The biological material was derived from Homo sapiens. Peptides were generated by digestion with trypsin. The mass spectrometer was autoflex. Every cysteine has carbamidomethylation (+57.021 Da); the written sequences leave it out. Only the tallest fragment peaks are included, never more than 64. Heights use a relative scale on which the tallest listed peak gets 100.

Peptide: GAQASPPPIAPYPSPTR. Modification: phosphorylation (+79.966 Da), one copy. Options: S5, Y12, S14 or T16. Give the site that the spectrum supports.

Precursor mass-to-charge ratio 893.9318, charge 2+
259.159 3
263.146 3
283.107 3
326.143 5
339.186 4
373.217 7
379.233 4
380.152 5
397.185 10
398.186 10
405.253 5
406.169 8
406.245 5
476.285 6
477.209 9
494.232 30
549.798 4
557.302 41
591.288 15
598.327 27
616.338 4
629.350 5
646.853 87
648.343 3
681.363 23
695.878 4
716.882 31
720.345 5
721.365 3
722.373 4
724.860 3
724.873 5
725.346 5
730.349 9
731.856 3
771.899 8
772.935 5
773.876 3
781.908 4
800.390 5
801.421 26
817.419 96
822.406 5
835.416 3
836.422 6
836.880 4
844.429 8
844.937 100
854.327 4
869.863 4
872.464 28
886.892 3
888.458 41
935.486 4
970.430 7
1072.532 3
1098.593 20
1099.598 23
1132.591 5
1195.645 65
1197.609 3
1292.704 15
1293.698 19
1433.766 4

Take y12^2+ at 646.853, y7 at 817.419 and y11 at 1195.645: this evidence fits S5 and not Y12. Compatible with y12^2+ at 646.853, y7 at 817.419 and y11 at 1195.645: S5. Not compatible: S14. Modification at S5 explains y12^2+ at 646.853, y7 at 817.419 and y11 at 1195.645; modification at T16 does not. GAQAS(+79.97)PPPIAPYPSPTR, modified at S5.

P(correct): 99%
Fragment ions:
  844.937 precursor-98^2+
  817.419 y7
  646.853 y12^2+
  1195.645 y11
  888.458 y8
  557.302 y5
  716.882 y14-98^2+
  494.232 b6-98
  872.464 b10-98
  598.327 y11^2+
  801.421 b9-98
  1099.598 y10 13C
  681.363 y13-98^2+
  1098.593 y10
  1293.698 y12 13C
  1292.704 y12
  591.288 b7-98
  397.185 b5-98
  730.349 y13^2+
  373.217 y3
  970.430 b10
  476.285 internal-PPPIA
  800.390 y7-17
  379.233 internal-PPIA
  549.798 y10^2+